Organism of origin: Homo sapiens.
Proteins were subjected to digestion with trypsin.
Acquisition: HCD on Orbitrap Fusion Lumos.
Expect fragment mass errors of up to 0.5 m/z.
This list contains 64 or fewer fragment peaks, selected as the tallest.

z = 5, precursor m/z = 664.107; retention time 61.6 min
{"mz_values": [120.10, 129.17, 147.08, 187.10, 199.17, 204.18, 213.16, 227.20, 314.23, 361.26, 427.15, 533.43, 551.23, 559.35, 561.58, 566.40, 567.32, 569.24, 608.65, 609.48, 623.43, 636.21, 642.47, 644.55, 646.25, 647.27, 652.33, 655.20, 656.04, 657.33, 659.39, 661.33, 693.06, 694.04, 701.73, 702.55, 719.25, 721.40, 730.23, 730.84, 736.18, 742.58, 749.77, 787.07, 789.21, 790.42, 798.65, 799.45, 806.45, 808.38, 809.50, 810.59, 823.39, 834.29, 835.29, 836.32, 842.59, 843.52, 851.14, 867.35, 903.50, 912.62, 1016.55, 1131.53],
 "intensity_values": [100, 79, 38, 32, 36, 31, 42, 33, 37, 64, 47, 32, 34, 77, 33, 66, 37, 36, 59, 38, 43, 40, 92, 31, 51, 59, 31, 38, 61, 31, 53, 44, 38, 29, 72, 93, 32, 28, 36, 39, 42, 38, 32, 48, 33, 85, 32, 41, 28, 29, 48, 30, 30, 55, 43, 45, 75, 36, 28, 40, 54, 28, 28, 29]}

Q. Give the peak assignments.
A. imm(F) 120.10 | y1+ 147.08 | y2+ 204.18 | b6++ 361.26 | b10++ 559.35 | b12++ 644.55 | y5+ 652.33 | b6+ 721.40 | y6+ 789.21 | a7+ 806.45 | b7+ 834.29 | y14++ 851.14 | y27-H2O+++ or y27-NH3+++ 1016.55 | y9+ 1131.53

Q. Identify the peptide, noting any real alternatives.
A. DHNCHNLPEGVADLTQIDVNVQDHFWDGK
Match confidence: 0.99
Other possibilities: -

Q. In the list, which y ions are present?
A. y1, y2, y5, y6, y9 and y14.

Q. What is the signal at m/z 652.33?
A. The signal at m/z 652.33 is annotated y5+: the last 5 residues (FWDGK), charge 1+.

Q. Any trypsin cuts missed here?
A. No missed cleavages.

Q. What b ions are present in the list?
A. b6, b7, b10 and b12.